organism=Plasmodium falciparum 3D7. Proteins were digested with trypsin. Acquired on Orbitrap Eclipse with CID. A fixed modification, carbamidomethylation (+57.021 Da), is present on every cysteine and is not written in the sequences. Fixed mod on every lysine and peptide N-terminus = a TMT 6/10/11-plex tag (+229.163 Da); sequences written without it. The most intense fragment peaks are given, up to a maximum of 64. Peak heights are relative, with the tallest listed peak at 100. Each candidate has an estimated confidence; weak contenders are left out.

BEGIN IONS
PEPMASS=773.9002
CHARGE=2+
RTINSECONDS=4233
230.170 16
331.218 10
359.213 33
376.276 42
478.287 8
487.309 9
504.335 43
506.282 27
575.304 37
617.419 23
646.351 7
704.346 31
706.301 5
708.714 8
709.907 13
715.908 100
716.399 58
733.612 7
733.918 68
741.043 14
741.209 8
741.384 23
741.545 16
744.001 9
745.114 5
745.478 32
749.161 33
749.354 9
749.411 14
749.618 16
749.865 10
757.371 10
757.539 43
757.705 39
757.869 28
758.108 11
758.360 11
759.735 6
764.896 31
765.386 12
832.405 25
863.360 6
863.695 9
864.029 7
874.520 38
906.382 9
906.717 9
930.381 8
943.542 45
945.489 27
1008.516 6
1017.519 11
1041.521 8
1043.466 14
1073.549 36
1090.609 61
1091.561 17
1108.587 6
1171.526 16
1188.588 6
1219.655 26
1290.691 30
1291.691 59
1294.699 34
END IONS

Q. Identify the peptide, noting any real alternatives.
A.
- EFS(ph)EQIQK - almost certain, 99%

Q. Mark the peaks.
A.
376.276: y1+
504.335: y2+
617.419: y3+
745.478: y4+
874.520: y5+
1041.521: y6+
1188.588: y7+
359.213: b1+
506.282: b2+
930.381: b5+
1043.466: b6+
1171.526: b7+
487.309: y2-NH3+
943.542: y6-H3PO4+
1090.609: y7-H3PO4+
575.304: b3-H3PO4+
704.346: b4-H3PO4+
832.405: b5-H3PO4+
945.489: b6-H3PO4+
1073.549: b7-H3PO4+
331.218: a1+
478.287: a2+
764.896: prec-H2O++
765.386: prec-NH3++
230.170: intact tag

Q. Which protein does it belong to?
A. Splicing factor 3B subunit 2, putative (PF3D7_1461600, Q8IKL7), residues 101 to 108.